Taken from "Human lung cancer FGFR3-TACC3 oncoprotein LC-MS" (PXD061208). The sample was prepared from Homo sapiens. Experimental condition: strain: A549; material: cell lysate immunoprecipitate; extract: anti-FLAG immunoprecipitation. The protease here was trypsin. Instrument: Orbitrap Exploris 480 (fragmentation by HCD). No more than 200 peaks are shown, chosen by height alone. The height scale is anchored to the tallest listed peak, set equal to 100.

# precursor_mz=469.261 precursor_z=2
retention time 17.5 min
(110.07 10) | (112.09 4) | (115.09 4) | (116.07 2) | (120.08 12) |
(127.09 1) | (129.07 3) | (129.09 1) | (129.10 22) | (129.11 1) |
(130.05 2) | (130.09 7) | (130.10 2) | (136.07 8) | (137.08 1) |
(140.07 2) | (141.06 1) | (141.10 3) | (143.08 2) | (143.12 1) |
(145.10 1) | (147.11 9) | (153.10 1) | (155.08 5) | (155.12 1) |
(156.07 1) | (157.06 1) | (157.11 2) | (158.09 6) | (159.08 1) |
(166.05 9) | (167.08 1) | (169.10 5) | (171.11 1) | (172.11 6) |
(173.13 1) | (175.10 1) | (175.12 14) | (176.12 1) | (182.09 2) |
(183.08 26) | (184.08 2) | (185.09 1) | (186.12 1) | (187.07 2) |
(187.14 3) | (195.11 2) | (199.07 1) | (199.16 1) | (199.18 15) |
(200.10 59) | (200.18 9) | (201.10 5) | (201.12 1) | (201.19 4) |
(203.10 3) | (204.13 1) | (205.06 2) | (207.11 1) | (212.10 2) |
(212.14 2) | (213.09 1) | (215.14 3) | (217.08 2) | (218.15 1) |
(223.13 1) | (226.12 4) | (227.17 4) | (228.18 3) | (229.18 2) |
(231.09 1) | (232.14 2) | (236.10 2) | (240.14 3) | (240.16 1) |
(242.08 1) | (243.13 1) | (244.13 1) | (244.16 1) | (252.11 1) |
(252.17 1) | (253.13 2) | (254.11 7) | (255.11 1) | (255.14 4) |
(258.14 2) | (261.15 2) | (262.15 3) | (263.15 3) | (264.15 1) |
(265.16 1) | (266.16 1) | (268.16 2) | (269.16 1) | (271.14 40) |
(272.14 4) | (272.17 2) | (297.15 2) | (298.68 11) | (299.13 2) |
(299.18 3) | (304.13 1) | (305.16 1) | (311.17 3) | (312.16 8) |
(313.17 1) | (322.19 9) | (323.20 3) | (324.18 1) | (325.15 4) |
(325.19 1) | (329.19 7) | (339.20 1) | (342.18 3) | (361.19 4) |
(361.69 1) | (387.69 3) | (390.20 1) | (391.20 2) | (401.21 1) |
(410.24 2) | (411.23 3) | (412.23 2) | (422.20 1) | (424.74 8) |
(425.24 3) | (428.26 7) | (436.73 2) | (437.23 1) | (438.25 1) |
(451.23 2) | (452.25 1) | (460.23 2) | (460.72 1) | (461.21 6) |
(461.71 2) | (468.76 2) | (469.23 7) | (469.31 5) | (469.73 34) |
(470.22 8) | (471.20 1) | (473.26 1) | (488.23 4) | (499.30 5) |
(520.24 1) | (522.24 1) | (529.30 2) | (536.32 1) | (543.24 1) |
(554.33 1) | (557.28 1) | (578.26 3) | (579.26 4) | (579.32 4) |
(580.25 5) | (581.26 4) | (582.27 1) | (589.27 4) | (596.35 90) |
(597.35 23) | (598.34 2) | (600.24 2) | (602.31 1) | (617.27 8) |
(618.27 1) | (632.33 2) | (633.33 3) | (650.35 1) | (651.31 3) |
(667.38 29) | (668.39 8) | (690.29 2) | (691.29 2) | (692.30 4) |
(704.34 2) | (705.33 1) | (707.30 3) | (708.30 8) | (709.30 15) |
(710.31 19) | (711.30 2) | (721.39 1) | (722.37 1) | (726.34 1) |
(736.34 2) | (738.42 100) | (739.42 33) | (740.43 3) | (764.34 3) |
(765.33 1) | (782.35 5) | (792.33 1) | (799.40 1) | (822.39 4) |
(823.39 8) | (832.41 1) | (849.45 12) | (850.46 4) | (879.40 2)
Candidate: AQAAPAVGPR 99%
Modified residues: none
Calculated monoisotopic mass: 936.5141 Da
Protein match: Non-structural maintenance of chromosomes element 3 homolog (NSMCE3, Q96MG7)
Neutral mass: 936.507 Da
Ions assigned:
- 112.09: imm(R-NH3)
- 115.09: AA-CO internal
- 127.09: GP-CO internal
- 129.11: imm(R)
- 141.10: AP-CO internal
- 143.08: AA internal
- 143.12: AV-CO internal
- 155.08: GP internal
- 157.11: y1-H2O
- 158.09: y1-NH3
- 169.10: AP internal
- 171.11: AV internal
- 172.11: a2
- 175.12: y1
- 176.12: y1 iso1
- 182.09: b2-H2O
- 183.08: b2-NH3
- 184.08: b2-NH3 iso1
- 200.10: b2
- 201.10: b2 iso1
- 253.13: b3-H2O
- 254.11: b3-NH3
- 255.11: b3-NH3 iso1
- 255.14: y2-NH3
- 268.16: PAV internal
- 271.14: b3
- 272.17: y2
- 298.68: y6++
- 299.18: y6++ iso1
- 311.17: AAPA internal
- 312.16: y3-NH3
- 313.17: y3-NH3 iso1
- 325.15: b4-NH3
- 329.19: y3
- 339.20: APAV internal
- 342.18: b4
- 411.23: y4-NH3
- 422.20: b5-NH3
- 428.26: y4
- 499.30: y5
- 579.32: y6-NH3
- 596.35: y6
- 597.35: y6 iso1
- 650.35: y7-NH3
- 667.38: y7
- 668.39: y7 iso1
- 721.39: y8-NH3
- 738.42: y8
- 739.42: y8 iso1
- 740.43: y8 iso2
- 849.45: y9-NH3
- 850.46: y9-NH3 iso1